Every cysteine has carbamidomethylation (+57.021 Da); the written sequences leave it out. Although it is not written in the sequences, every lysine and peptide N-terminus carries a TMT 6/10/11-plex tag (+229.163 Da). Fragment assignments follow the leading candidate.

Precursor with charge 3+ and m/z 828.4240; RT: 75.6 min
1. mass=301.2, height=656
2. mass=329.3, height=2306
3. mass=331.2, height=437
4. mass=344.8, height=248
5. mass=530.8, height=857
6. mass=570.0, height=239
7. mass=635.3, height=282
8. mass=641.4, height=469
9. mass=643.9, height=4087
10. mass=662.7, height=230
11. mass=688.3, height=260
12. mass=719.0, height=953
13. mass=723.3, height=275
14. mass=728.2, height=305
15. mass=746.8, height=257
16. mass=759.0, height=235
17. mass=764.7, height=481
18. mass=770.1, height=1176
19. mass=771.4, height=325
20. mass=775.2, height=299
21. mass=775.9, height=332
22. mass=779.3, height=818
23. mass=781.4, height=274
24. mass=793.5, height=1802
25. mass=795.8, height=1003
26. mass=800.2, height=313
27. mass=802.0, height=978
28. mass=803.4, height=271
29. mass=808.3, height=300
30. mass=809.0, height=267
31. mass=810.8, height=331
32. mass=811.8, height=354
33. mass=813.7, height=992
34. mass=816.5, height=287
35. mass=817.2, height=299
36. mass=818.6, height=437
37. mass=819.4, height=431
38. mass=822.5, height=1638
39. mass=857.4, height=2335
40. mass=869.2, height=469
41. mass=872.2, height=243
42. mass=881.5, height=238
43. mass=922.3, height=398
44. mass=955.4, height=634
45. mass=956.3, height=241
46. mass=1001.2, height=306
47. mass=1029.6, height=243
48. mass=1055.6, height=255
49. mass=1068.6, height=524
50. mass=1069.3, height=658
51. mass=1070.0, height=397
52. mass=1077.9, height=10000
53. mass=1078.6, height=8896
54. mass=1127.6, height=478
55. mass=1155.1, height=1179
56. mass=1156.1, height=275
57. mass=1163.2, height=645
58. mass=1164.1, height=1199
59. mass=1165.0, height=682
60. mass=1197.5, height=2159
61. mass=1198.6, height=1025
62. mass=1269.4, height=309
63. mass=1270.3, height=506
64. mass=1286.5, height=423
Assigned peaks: y20++ = 1077.9; y11++ = 643.9; y15++ = 857.4; b1+ = 329.3; b10+ = 1197.5; precursor-H2O+++ = 822.5; b20++ = 1155.1; b6+ = 770.1; b10+ M+1 = 1198.6; y20+++ = 719.0; y9++ = 530.8; a1+ = 301.2; b8+ = 955.4; y13++ = 764.7; b5+ = 641.4; y2+ = 331.2; y11+ = 1286.5; y6+ = 817.2; y5+ = 688.3; y19++ = 1029.6; b8+ M+1 = 956.3
Peptide: VPGSAEGQLEPETAAEEVERR
P(correct): 99%
Error: -0.0 ppm
Matched intensity: 53%
Protein match: Transmembrane protein 132A (Tmem132a, Q922P8)
Location: 510-530
Species: Mus musculus

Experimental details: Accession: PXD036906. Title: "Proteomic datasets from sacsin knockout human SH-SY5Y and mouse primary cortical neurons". Species sampled: Mus musculus. The digest was prepared with trypsin. Precursor fragmentation: CID. Fragment masses are of low resolution, good to about 0.5 m/z.